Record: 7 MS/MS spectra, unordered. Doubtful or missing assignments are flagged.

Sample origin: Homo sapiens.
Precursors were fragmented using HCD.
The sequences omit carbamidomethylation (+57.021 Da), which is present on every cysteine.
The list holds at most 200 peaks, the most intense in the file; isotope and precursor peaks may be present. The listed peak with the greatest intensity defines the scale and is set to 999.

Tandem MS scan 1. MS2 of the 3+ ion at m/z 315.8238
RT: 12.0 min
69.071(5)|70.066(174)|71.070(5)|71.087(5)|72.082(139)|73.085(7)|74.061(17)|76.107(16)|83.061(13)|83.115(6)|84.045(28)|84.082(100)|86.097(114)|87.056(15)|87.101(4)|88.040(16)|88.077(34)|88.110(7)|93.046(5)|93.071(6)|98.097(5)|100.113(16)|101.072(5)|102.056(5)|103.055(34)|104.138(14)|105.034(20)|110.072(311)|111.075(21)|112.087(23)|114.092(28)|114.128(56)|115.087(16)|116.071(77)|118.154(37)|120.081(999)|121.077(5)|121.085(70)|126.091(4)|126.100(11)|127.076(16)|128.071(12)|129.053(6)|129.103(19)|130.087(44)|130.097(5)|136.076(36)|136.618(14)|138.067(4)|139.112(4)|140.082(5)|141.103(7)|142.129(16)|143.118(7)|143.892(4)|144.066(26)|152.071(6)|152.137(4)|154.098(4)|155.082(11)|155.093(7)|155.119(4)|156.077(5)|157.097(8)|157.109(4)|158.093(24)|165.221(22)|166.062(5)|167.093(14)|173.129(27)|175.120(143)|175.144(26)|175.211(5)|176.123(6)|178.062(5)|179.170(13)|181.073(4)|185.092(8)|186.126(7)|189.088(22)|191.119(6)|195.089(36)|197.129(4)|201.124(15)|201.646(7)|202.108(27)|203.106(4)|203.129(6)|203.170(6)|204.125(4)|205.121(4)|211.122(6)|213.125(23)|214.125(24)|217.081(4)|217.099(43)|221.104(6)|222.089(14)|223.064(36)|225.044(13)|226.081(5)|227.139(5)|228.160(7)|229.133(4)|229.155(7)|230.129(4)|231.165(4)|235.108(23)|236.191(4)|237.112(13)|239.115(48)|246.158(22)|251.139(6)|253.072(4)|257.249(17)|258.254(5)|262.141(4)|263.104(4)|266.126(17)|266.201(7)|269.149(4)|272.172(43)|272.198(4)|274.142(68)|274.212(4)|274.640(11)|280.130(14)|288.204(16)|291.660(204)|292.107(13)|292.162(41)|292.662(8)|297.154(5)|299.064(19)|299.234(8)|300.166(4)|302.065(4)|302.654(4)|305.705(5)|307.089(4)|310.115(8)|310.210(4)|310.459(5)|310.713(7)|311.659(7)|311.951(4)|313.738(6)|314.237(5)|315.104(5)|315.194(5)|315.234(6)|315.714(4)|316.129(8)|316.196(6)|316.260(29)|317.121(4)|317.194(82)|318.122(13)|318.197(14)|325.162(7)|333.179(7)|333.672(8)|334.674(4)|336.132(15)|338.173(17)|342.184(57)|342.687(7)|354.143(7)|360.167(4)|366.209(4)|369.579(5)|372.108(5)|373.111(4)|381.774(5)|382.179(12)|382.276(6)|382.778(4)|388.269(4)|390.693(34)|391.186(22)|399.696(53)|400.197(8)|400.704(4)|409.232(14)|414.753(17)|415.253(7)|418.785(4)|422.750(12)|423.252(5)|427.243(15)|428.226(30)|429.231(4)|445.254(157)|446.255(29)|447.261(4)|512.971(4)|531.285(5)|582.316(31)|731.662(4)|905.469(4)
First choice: FDTHQAAR
Reliability: 99%
Molecular formula: C40H60N14O13 | Calculated monoisotopic mass: 944.4464 Da | Taxon: Homo sapiens | Measured neutral mass: 944.450 Da
Fragment ions: y1 +R = 175.120, y2 +A = 246.158, y4 +QA = 445.254, y5 +H = 582.316, y5^2+ = 291.660, y6^2+ +T = 342.184, y7^2+ +D = 399.696, b2 +FD = 263.104, y1-H2O = 157.109, y1-NH3 = 158.093, y2-NH3 = 229.133, y3-NH3 = 300.166, y4-H2O = 427.243, y4-NH3 = 428.226, y6-H2O^2+ = 333.179, y6-NH3^2+ = 333.672, y7-H2O^2+ = 390.693, y7-NH3^2+ = 391.186, a2 = 235.108, internal-DT-CO = 189.088, internal-TH-CO = 211.122, internal-DT = 217.081, internal-TH-H2O = 221.104, internal-TH = 239.115, internal-HQ = 266.126, internal-DTH-H2O = 336.132, internal-DTH = 354.143, imm T = 74.061, imm Q-NH3 = 84.045, imm D = 88.040, imm Q = 101.072, imm H = 110.072, imm R-NH3 = 112.087, imm F = 120.081, imm H iso1 = 111.075, imm F iso1 = 121.085, y1 iso1 = 176.123, y5^2+ iso1 = 292.162, y5^2+ iso2 = 292.662, y6^2+ iso1 = 342.687, y7^2+ iso1 = 400.197, y4-NH3 iso1 = 429.231, y4 iso1 = 446.255, y4 iso2 = 447.261

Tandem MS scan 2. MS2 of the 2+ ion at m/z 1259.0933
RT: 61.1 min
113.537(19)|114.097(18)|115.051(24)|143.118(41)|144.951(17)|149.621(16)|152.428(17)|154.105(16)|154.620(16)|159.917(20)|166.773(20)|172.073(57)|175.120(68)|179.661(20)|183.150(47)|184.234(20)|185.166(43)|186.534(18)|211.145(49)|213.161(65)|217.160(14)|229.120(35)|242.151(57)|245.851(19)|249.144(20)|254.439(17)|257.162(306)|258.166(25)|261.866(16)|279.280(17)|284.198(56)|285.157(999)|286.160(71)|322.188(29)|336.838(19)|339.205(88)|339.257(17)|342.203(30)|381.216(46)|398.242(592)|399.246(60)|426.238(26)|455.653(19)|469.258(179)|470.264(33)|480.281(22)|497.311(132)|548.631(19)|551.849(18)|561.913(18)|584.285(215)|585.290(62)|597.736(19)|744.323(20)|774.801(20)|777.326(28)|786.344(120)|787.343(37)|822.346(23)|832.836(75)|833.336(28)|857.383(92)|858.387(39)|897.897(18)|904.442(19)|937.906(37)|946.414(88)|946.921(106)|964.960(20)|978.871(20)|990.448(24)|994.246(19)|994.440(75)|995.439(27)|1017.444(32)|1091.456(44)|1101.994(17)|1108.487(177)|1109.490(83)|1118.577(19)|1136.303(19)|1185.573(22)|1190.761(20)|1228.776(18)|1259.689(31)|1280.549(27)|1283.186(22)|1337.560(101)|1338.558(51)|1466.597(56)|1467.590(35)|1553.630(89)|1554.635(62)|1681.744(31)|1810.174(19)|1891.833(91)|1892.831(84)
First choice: (+43.01)-AGIIVEPIQSEGGDNHASDDFFR
Reliability: 99%
Molecular formula: C108H161N31O39 | Calculated monoisotopic mass: 2516.1568 Da | Taxon: Homo sapiens | Measured neutral mass: 2516.172 Da
Fragment ions: y1 +R = 175.120, y2 +F = 322.188, y3 +F = 469.258, y4 +D = 584.285, y6 +SD = 786.344, y7 +A = 857.383, y8 +H = 994.440, y9 +N = 1108.487, y11 +GD = 1280.549, y12 +G = 1337.560, y13 +E = 1466.597, y14 +S = 1553.630, y14^2+ = 777.326, y16^2+ +IQ = 897.897, y17 +P = 1891.833, y17^2+ = 946.414, b1 +(+43.01)-A = 115.051, b2 +G = 172.073, b3 +I = 285.157, b4 +I = 398.242, b5 +V = 497.311, y9-NH3 = 1091.456, y15-NH3^2+ = 832.836, y17-NH3^2+ = 937.906, a3 = 257.162, internal-PI-CO = 183.150, internal-IV-CO = 185.166, internal-PI = 211.145, internal-IV = 213.161, internal-VE = 229.120, internal-IQ = 242.151, internal-GII = 284.198, internal-PIQ = 339.205, internal-IVE = 342.203, internal-PIQS = 426.238, a3 iso1 = 258.166, b3 iso1 = 286.160, b4 iso1 = 399.246, y3 iso1 = 470.264, y4 iso1 = 585.290, y6 iso1 = 787.343, y15-NH3^2+ iso1 = 833.336, y7 iso1 = 858.387, y17^2+ iso1 = 946.921, y8 iso1 = 995.439, y9 iso1 = 1109.490, y12 iso1 = 1338.558, y13 iso1 = 1467.590, y14 iso1 = 1554.635, y17 iso1 = 1892.831

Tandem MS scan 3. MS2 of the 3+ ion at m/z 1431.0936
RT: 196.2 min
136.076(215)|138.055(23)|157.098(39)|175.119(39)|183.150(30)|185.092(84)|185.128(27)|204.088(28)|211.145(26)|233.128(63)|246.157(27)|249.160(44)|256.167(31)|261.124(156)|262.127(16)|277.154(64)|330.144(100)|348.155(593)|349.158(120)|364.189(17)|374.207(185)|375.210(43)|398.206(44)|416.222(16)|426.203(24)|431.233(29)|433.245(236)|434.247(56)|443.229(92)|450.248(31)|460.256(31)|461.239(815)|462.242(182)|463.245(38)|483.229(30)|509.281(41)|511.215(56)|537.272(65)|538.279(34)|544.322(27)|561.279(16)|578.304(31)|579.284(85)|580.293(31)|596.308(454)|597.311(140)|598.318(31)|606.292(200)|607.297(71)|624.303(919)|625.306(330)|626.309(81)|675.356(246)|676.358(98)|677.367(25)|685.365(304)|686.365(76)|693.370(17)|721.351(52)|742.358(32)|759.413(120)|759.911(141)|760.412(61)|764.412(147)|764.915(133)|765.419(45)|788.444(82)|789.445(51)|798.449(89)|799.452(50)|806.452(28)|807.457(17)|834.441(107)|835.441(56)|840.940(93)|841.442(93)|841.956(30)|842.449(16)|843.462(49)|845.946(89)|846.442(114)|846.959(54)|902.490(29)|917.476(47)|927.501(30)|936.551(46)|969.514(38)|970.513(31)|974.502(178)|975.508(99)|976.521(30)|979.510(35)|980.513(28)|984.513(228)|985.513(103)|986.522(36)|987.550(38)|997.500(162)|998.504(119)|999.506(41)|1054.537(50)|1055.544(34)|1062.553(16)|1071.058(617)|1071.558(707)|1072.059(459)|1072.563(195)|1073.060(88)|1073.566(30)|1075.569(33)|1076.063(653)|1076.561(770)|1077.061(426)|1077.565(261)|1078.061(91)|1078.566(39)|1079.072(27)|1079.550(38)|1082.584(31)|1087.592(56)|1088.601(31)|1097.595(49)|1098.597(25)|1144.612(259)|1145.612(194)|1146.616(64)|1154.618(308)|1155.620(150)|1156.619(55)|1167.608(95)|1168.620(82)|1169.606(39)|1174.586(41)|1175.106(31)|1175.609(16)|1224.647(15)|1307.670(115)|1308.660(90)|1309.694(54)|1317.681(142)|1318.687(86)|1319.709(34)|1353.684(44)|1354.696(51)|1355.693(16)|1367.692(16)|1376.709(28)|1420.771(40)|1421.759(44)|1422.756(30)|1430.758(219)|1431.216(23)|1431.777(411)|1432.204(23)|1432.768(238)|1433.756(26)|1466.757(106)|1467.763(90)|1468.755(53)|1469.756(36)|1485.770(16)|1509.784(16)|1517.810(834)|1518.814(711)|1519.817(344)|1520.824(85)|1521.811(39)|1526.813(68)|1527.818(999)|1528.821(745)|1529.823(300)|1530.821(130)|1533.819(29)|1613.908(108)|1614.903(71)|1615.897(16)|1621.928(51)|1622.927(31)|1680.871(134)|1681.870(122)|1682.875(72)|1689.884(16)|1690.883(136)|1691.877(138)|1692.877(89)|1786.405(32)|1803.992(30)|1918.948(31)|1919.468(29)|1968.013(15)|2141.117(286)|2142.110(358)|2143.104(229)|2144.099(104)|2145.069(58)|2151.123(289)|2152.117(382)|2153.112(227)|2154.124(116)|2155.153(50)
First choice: (+42.01)-ETVNRIKLYSESLARYGKSPYLYPLYGLGELPQGFAR
Reliability: 70%
Competing matches: ETVNRIKLYSESLARYGK(+42.01)SPYLYPLYGLGELPQGFAR - 15%
Taxon: Homo sapiens | Measured neutral mass: 4290.259 Da
Fragment ions for the leading candidate: y1 +R = 175.119, y2 +A = 246.157, y4 +GF = 450.248, y5 +Q = 578.304, y6 +P = 675.356, y7 +L = 788.444, y8 +E = 917.476, y9 +G = 974.502, y10 +L = 1087.592, y11 +G = 1144.612, y12 +Y = 1307.670, y13 +L = 1420.771, y14 +P = 1517.810, y14^2+ = 759.413, y15 +Y = 1680.871, y15^2+ = 840.940, y19 = 2141.117, y19^2+ = 1071.058, b18 = 2151.123, b18^2+ = 1076.063, y5-NH3 = 561.279, y19-NH3^2+ = 1062.553, y21-H2O^2+ = 1154.618, b5-H2O = 624.303, b7-H2O^2+ = 433.245, internal-SP-CO = 157.098, internal-PL-CO = 183.150, internal-SP = 185.092, internal-LA = 185.128, internal-PL = 211.145, internal-PY-CO = 233.128, internal-LY-CO = 249.160, internal-PY = 261.124, internal-LY = 277.154, internal-SPY-H2O = 330.144, internal-SPY = 348.155, internal-LYS = 364.189, internal-PYL = 374.207, internal-SPYL = 461.239, internal-PYLY = 537.272, imm Y = 136.076, internal-PY iso1 = 262.127, internal-SPY iso1 = 349.158, internal-PYL iso1 = 375.210, internal-SPYL iso1 = 462.242, internal-SPYL iso2 = 463.245, internal-PYLY iso1 = 538.279, b5-H2O iso1 = 625.306, b5-H2O iso2 = 626.309, y6 iso1 = 676.358, y6 iso2 = 677.367, y14^2+ iso1 = 759.911, y14^2+ iso2 = 760.412, y7 iso1 = 789.445, y15^2+ iso1 = 841.442, y9 iso1 = 975.508, y19^2+ iso1 = 1071.558, y19^2+ iso2 = 1072.059, y19^2+ iso3 = 1072.563, b18^2+ iso1 = 1076.561, b18^2+ iso2 = 1077.061, b18^2+ iso3 = 1077.565, y10 iso1 = 1088.601, y11 iso1 = 1145.612, y11 iso2 = 1146.616, y14 iso1 = 1518.814, y14 iso2 = 1519.817, y14 iso3 = 1520.824, y15 iso1 = 1681.870, y15 iso2 = 1682.875, y19 iso1 = 2142.110, y19 iso2 = 2143.104, y19 iso3 = 2144.099, b18 iso1 = 2152.117, b18 iso2 = 2153.112, b18 iso3 = 2154.124

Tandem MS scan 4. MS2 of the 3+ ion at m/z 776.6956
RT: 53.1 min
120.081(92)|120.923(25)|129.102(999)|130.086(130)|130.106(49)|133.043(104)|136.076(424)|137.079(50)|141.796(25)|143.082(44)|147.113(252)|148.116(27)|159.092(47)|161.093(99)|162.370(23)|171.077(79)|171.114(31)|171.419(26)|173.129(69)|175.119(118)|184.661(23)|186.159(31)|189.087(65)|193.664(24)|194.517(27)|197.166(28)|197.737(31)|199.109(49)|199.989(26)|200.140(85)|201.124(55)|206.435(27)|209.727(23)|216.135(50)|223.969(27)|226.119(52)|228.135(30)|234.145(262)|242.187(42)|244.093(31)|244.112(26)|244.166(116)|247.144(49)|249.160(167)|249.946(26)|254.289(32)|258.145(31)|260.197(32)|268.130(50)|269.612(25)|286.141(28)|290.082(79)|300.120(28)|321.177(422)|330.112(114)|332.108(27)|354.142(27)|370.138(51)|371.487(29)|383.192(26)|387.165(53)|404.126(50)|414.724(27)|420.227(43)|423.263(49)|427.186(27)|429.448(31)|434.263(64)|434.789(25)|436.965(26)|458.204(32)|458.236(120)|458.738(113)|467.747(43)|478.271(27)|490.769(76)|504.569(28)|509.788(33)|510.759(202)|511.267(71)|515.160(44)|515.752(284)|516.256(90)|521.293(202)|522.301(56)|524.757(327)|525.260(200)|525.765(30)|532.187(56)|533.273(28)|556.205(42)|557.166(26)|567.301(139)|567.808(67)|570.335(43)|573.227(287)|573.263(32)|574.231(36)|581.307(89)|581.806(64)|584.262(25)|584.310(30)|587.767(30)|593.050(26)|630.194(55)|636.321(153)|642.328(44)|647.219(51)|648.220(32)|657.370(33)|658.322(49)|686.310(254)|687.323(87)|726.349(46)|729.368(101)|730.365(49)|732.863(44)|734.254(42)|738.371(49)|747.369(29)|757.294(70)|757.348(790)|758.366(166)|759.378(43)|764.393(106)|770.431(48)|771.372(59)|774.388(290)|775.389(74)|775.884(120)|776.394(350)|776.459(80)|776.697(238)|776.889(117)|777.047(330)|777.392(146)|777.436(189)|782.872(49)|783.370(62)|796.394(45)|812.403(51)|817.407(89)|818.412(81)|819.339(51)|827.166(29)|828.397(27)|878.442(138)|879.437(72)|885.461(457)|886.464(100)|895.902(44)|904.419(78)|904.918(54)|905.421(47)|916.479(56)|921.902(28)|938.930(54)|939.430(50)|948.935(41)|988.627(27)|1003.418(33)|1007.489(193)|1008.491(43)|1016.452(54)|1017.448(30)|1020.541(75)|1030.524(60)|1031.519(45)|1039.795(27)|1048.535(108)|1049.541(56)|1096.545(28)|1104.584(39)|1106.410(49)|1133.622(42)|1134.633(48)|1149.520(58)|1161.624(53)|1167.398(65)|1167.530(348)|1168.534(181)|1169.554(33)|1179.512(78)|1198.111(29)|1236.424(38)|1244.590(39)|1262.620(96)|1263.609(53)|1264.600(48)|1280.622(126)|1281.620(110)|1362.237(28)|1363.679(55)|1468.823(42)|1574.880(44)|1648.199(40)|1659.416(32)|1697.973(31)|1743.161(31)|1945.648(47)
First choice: DDRADLAKYICENQDSISSK
Reliability: 99%
Molecular formula: C95H154N28O38S | Calculated monoisotopic mass: 2327.0700 Da | Taxon: Homo sapiens | Measured neutral mass: 2327.065 Da
Fragment ions: y1 +K = 147.113, y2 +S = 234.145, y3 +S = 321.177, y3^2+ = 161.093, y4 +I = 434.263, y5 +S = 521.293, y6 +D = 636.321, y15^2+ = 878.442, b3 +DDR = 387.165, b4 +A = 458.204, b5 +D = 573.227, b6 +L = 686.310, b7 +A = 757.348, b9^2+ +KY = 524.757, b10^2+ +I = 581.307, y1-H2O = 129.102, y1-NH3 = 130.086, y2-H2O = 216.135, b3-NH3 = 370.138, b5-NH3 = 556.205, b9-H2O^2+ = 515.752, a6 = 658.322, prec^3+ = 776.697, internal-CEN = 404.126, internal-CENQ = 532.187, imm C(cam) = 133.043, imm Y = 136.076, y1-H2O iso1 = 130.106, imm Y iso1 = 137.079, y1 iso1 = 148.116, b9-H2O^2+ iso1 = 516.256, y5 iso1 = 522.301, b9^2+ iso1 = 525.260, b9^2+ iso2 = 525.765, b5 iso1 = 574.231, b10^2+ iso1 = 581.806

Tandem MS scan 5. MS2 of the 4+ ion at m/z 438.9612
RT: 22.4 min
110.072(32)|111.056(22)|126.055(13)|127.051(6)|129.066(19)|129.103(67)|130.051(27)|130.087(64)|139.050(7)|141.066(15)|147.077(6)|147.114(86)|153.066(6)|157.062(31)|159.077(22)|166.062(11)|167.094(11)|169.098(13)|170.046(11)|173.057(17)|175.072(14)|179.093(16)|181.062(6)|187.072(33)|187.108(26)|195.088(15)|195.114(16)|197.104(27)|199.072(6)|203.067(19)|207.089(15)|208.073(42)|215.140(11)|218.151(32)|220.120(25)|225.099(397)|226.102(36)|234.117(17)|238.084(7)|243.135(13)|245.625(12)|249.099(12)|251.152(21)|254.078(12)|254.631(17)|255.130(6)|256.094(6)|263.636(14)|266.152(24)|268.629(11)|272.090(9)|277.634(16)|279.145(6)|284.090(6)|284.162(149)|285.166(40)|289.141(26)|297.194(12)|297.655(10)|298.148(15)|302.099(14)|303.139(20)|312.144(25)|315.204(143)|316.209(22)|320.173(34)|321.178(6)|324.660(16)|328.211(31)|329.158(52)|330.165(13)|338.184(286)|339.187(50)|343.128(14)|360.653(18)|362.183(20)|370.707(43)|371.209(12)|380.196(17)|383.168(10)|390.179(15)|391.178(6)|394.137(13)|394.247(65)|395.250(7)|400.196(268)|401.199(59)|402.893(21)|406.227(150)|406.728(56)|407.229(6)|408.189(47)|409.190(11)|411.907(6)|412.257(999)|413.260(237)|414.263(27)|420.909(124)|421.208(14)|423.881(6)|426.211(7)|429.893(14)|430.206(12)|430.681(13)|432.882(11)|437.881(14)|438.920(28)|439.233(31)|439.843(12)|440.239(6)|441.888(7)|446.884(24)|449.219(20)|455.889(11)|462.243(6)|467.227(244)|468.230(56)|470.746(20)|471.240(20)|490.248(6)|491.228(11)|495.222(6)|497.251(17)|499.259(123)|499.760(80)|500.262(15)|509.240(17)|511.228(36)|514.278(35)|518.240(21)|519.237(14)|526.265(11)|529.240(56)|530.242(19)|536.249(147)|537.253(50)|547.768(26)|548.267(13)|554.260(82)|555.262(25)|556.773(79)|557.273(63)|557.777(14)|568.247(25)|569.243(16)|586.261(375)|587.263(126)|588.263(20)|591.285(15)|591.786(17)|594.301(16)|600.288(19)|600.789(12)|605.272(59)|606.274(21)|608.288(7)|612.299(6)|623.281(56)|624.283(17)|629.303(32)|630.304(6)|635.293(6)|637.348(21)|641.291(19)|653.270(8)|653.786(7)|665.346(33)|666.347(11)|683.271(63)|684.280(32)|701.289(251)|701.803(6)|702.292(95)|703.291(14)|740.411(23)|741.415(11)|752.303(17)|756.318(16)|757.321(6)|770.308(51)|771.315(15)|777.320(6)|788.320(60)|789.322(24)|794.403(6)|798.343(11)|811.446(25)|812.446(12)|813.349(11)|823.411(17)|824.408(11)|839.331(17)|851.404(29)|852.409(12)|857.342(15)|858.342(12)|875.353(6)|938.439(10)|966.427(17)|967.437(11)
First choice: SHLESSDGEAGRDPPAK
Reliability: 99%
Molecular formula: C71H113N23O29 | Calculated monoisotopic mass: 1751.8075 Da | Taxon: Homo sapiens | Measured neutral mass: 1751.816 Da
Fragment ions: y1 +K = 147.114, y2 +A = 218.151, y3 +P = 315.204, y4 +P = 412.257, y7 +GRD = 740.411, y7^2+ = 370.707, y8 +A = 811.446, y8^2+ = 406.227, y9^2+ +E = 470.746, y10^2+ +G = 499.259, y11^2+ +D = 556.773, y12^2+ +S = 600.288, b2 +SH = 225.099, b3 +L = 338.184, b4 +E = 467.227, b4^2+ = 234.117, b5 +S = 554.260, b5^2+ = 277.634, b6 +S = 641.291, b7 +D = 756.318, b16^3+ = 536.249, y1-H2O = 129.103, y1-NH3 = 130.087, y3-H2O = 297.194, y4-H2O = 394.247, y11-H2O^2+ = 547.768, y12-H2O^2+ = 591.285, y13-NH3^2+ = 635.293, b2-H2O = 207.089, b3-H2O = 320.173, b4-H2O = 449.219, b5-H2O^2+ = 268.629, b6-H2O = 623.281, b6-H2O^2+ = 312.144, a2 = 197.104, a4 = 439.233, a5 = 526.265, internal-AG = 129.066, internal-SS-CO = 147.077, internal-SS-H2O = 157.062, internal-GE-CO = 159.077, internal-PA = 169.098, internal-DG = 173.057, internal-SS = 175.072, internal-GE = 187.072, internal-PP = 195.114, internal-SD = 203.067, internal-LE-CO = 215.140, internal-LE = 243.135, internal-HL = 251.152, internal-PPA = 266.152, internal-DGE-H2O = 284.090, internal-AGR = 285.166, internal-DGE = 302.099, internal-GRD = 329.158, internal-LES = 330.165, internal-HLE-H2O = 362.183, internal-HLE = 380.196, internal-AGRD = 400.196, internal-GRDP = 426.211, imm H = 110.072, b2 iso1 = 226.102, y3 iso1 = 316.209, b3-H2O iso1 = 321.178, b3 iso1 = 339.187, y7^2+ iso1 = 371.209, y4-H2O iso1 = 395.250, internal-AGRD iso1 = 401.199, y8^2+ iso1 = 406.728, y8^2+ iso2 = 407.229, y4 iso1 = 413.260, y4 iso2 = 414.263, a4 iso1 = 440.239, b4 iso1 = 468.230, y10^2+ iso1 = 499.760, y10^2+ iso2 = 500.262, y11-H2O^2+ iso1 = 548.267, b5 iso1 = 555.262, y11^2+ iso1 = 557.273, y11^2+ iso2 = 557.777, y12-H2O^2+ iso1 = 591.786, y12^2+ iso1 = 600.789, b6-H2O iso1 = 624.283, y7 iso1 = 741.415, b7 iso1 = 757.321, y8 iso1 = 812.446

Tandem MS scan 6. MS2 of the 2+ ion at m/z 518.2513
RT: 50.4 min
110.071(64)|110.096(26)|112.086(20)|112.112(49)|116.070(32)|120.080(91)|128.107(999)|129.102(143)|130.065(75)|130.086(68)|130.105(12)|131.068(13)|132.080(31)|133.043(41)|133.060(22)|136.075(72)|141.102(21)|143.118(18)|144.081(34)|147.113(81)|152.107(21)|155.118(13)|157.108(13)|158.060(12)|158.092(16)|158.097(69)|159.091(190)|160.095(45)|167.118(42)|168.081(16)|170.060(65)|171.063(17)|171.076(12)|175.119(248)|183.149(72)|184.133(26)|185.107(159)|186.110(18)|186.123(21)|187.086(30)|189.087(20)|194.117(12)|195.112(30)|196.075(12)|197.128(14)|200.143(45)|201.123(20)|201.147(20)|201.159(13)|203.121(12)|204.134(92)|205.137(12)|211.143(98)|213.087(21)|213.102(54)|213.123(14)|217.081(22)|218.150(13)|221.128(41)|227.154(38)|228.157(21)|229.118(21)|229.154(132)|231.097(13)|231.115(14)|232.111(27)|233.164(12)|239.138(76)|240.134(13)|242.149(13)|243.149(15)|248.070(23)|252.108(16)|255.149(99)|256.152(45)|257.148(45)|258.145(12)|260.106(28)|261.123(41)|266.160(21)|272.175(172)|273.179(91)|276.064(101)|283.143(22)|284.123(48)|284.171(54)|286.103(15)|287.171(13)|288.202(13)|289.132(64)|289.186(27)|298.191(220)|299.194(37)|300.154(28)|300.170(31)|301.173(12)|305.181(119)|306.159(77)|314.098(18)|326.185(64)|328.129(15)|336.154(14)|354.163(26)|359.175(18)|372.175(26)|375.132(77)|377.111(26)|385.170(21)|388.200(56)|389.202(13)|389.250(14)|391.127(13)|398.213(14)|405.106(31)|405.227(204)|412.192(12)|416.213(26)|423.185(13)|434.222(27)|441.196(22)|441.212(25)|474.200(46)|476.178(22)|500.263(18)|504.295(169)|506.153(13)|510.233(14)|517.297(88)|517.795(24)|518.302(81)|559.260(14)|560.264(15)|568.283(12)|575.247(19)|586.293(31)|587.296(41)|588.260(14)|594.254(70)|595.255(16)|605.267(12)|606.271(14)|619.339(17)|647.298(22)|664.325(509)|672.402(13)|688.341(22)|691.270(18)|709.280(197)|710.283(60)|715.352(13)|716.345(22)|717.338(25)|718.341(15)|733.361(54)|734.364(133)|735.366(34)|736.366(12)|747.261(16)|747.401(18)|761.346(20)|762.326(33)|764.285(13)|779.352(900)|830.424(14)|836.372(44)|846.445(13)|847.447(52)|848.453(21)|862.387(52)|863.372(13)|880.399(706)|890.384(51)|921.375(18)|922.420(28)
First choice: (+42.01)-LTDCVVMR
Reliability: 99%
Molecular formula: C42H74N12O14S2 | Calculated monoisotopic mass: 1034.4889 Da | Measured neutral mass: 1034.488 Da
Fragment ions: y1 +R = 175.119, y2 +M = 306.159, y3 +V = 405.227, y4 +V = 504.295, y5 +C = 664.325, y6 +D = 779.352, y7 +T = 880.399, b2 +(+42.01)-LT = 257.148, b3 +D = 372.175, y1-H2O = 157.108, y1-NH3 = 158.092, y2-NH3 = 289.132, y3-NH3 = 388.200, y5-NH3 = 647.298, y6-H2O = 761.346, y6-NH3 = 762.326, y7-H2O = 862.387, y7-NH3 = 863.372, b2-H2O = 239.138, b3-H2O = 354.163, a1 = 128.107, a2 = 229.154, internal-TD-CO = 189.087, internal-VM-CO = 203.121, internal-TD = 217.081, internal-VM = 231.115, internal-CV-CO = 232.111, internal-DC-CO = 248.070, internal-CV = 260.106, internal-DC = 276.064, internal-CVV = 359.175, internal-DCV = 375.132, internal-TDC = 377.111, internal-DCVV = 474.200, internal-TDCV = 476.178, imm R-NH3 = 112.086, imm C(cam) = 133.043, y3-NH3 iso1 = 389.202

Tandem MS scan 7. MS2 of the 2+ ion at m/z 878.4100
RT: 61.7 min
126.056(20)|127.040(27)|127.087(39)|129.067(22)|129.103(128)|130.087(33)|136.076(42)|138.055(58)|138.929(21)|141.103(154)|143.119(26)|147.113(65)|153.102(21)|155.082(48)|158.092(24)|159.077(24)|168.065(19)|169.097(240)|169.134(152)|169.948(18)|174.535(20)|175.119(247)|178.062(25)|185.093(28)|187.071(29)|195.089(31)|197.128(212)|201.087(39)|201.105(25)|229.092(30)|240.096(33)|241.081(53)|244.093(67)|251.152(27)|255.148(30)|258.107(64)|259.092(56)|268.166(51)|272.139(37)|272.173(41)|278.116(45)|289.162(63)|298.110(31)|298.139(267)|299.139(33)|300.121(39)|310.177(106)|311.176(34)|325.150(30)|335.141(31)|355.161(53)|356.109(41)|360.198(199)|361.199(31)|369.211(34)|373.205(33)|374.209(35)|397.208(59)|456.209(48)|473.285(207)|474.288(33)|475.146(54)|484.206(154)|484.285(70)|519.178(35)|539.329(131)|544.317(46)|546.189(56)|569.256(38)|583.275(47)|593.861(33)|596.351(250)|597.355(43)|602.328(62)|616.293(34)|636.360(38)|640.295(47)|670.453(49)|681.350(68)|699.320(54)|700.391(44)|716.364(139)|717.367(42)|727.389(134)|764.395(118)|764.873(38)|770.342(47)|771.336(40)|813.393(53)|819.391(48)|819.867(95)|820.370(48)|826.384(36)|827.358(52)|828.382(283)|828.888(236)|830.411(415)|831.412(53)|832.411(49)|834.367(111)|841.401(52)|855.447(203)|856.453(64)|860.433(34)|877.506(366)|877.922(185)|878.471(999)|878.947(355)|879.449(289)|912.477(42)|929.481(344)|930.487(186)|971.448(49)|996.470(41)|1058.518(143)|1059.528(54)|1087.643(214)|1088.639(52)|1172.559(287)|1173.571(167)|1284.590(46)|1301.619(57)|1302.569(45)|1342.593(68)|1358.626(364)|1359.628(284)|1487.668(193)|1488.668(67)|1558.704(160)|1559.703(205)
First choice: VPAEGENEVNNELANR with an M+1 precursor
Reliability: 90%
Molecular formula: C71H115N23O29 | Calculated monoisotopic mass: 1753.8231 Da | Taxon: Homo sapiens | Measured neutral mass: 1754.805 Da (M+1 peak)
Fragment ions: y1 +R = 175.119, y2 +N = 289.162, y3 +A = 360.198, y4 +L = 473.285, y5 +E = 602.328, y6 +N = 716.364, y7 +N = 830.411, y8 +V = 929.481, y9 +E = 1058.518, y10 +N = 1172.559, y11 +E = 1301.619, y12 +G = 1358.626, y13 +E = 1487.668, y14 +A = 1558.704, y15^2+ +P = 828.382, b2 +VP = 197.128, b3 +A = 268.166, b4 +E = 397.208, b6 +GE = 583.275, y1-NH3 = 158.092, y2-NH3 = 272.139, y7-NH3 = 813.393, y11-NH3 = 1284.590, y14-NH3^2+ = 771.336, y15-H2O^2+ = 819.391, y15-NH3^2+ = 819.867, a2 = 169.134, a4 = 369.211, prec^2+ = 877.922, internal-PA-CO = 141.103, internal-EG-CO = 159.077, internal-PA = 169.097, internal-EG = 187.071, internal-AE = 201.087, internal-NN = 229.092, internal-AEG-H2O = 240.096, internal-EN = 244.093, internal-AEG = 258.107, internal-PAE = 298.139, internal-PAEG = 355.161, internal-PAEGE = 484.206, y3 iso1 = 361.199, y4 iso1 = 474.288, y6 iso1 = 717.367, y15-NH3^2+ iso1 = 820.370, y15^2+ iso1 = 828.888, y7 iso1 = 831.412, y7 iso2 = 832.411, y8 iso1 = 930.487, y9 iso1 = 1059.528, y10 iso1 = 1173.571, y12 iso1 = 1359.628, y13 iso1 = 1488.668, y14 iso1 = 1559.703